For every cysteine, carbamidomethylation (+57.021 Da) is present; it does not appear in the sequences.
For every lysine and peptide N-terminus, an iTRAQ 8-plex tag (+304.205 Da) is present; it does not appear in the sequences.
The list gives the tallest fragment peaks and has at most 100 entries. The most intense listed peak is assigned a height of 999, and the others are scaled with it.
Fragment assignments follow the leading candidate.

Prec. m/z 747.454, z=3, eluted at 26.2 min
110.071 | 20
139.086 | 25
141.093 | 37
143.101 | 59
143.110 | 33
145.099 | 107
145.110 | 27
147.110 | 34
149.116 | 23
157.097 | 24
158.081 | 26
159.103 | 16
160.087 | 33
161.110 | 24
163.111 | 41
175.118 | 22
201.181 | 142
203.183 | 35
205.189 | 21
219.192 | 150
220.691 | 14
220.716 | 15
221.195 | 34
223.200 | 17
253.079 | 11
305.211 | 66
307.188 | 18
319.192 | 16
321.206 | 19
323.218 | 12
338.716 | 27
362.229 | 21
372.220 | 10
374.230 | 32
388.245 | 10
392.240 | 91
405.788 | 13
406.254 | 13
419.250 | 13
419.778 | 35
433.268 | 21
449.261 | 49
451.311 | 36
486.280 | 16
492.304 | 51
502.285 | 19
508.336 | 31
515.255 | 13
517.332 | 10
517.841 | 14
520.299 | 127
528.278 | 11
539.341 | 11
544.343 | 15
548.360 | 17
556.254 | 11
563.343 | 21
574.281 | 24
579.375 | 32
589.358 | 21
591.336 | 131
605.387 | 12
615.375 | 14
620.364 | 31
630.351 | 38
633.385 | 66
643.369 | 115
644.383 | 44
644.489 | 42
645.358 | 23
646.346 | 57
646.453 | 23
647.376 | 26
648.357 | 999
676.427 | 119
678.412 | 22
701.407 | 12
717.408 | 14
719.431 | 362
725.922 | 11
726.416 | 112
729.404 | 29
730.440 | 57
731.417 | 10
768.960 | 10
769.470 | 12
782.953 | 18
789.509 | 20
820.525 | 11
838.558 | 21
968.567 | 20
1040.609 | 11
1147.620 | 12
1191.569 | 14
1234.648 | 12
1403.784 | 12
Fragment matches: y4 = 676.427; b9 2+ = 726.416; whole tag = 305.211; y1 = 451.311; b2 2+ = 419.778; y3 = 579.375; y2 = 508.336; y4 2+ = 338.716; b2 = 838.558; y5 = 789.509; b10 2+ = 782.953; b9-H2O 2+ = 717.408; b4 2+ = 517.841; b1 = 406.254
Peptide: TKPVGTGSDLPAGK [80%]

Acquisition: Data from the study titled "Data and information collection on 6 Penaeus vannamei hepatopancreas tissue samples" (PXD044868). This one is from Penaeus vannamei. The sample: material: hepatopancreas; treatment: white spot syndrome virus infection; time: 12 h post infection. The peptides come from proteins digested with trypsin. The experiment used Q Exactive HF as its mass spectrometer.